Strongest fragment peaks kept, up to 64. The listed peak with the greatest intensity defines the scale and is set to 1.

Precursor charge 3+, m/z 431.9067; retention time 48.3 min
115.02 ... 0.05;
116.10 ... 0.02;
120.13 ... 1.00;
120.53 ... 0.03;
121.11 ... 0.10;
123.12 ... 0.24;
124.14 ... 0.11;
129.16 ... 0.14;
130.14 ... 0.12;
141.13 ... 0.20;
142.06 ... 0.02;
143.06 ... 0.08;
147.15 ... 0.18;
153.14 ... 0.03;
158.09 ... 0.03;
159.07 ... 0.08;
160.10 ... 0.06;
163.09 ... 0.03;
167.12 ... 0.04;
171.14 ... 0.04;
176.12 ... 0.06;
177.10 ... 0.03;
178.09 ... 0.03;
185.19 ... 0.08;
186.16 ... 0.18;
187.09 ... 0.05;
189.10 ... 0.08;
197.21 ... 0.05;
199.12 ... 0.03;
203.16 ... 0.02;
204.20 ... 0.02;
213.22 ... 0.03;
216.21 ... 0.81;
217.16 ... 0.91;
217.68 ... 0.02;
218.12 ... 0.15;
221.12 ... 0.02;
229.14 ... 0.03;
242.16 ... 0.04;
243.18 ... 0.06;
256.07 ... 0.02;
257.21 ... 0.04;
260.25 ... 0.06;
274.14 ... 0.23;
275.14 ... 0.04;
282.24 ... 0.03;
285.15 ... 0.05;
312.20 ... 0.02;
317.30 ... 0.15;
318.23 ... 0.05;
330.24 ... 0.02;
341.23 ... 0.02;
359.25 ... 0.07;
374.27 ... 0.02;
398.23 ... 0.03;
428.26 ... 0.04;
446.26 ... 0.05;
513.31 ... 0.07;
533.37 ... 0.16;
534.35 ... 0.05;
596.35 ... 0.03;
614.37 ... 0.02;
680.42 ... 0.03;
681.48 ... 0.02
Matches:
  (+57.02)-KVLDTFSEGLK (80%)
  K(+57.02)VLDTFSEGLK (10%)
Neutral mass: 1292.698 Da
Fragment ions under the best match:
- Imm-F, 120.13
- y1+, 147.15
- b1+, 186.16
- y5+, 533.37
- y3+, 317.30
- y1-H2O+, 129.16
- y3++, 159.07
- b4+, 513.31
- y2+, 260.25
- y4+, 446.26
- b2+, 285.15
- y5+ isotope, 534.35
- y4-H2O+, 428.26
- y6+, 680.42
- b3+, 398.23
- b5+, 614.37

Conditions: The proteins were cleaved with trypsin. The method of fragmentation was HCD. Low-resolution MS/MS; allow 0.5 m/z on fragment masses.